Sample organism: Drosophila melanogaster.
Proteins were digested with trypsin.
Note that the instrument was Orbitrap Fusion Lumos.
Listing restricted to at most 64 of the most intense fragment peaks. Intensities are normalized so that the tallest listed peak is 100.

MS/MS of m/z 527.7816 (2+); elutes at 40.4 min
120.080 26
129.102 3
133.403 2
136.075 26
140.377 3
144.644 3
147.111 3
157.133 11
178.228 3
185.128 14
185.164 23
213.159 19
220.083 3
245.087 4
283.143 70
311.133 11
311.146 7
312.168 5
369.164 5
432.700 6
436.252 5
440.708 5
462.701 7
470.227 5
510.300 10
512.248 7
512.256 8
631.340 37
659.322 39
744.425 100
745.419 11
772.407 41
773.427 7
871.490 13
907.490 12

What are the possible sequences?
* FYIENLQK 0.90

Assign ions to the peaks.
744.425 (y6) | 283.143 (a2) | 631.340 (y5) | 120.080 (immonium F) | 136.075 (immonium Y) | 907.490 (y7) | 311.133 (b2) | 147.111 (y1) | 129.102 (y1-H2O)

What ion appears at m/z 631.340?
At m/z 631.340: y5, corresponding to the last 5 residues (ENLQK), charge 1+.

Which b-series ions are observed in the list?
b2.

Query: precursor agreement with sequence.
A theoretical m/z of 527.7820 puts the error at -0.8 ppm.